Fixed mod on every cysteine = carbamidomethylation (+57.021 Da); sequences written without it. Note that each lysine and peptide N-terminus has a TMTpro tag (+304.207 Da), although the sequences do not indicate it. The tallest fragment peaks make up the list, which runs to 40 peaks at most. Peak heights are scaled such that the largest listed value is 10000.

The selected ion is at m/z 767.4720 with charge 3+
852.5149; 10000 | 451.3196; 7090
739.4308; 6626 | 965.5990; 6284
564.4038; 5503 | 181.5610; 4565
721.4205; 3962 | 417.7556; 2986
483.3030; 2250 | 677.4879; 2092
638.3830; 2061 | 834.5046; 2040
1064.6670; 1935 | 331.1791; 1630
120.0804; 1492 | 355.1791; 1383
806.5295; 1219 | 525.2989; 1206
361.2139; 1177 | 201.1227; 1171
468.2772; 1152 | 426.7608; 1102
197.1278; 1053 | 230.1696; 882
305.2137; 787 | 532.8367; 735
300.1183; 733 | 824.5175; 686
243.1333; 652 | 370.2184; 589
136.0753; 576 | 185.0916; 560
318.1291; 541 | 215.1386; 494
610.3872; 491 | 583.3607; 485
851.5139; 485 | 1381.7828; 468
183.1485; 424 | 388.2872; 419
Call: YGLTLLVTTDLELIK
Est. probability: 99%
Organism: Homo sapiens
Fragment ions: 451.3196: y1+, 564.4038: y2+, 677.4879: y3+, 806.5295: y4+, 468.2772: b1+, 525.2989: b2+, 638.3830: b3+, 739.4308: b4+, 852.5149: b5+, 965.5990: b6+, 1064.6670: b7+, 1381.7828: b10+, 721.4205: b4-H2O+, 834.5046: b5-H2O+, 610.3872: a3+, 824.5175: a5+, 197.1278: LT-H2O internal, 201.1227: VT internal, 215.1386: LT internal, 243.1333: LE internal, 300.1183: TTD-H2O internal, 318.1291: TTD internal, 136.0753: imm. Y, 305.2137: intact tag

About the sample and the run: The material is from Homo sapiens. Conditions of this sample: strain: HEK293T; material: cell lysate; extract: DBIA-labelled cysteine peptides, streptavidin enrichment. The digesting enzyme was trypsin. MS/MS on Orbitrap Eclipse, fragmentation by HCD.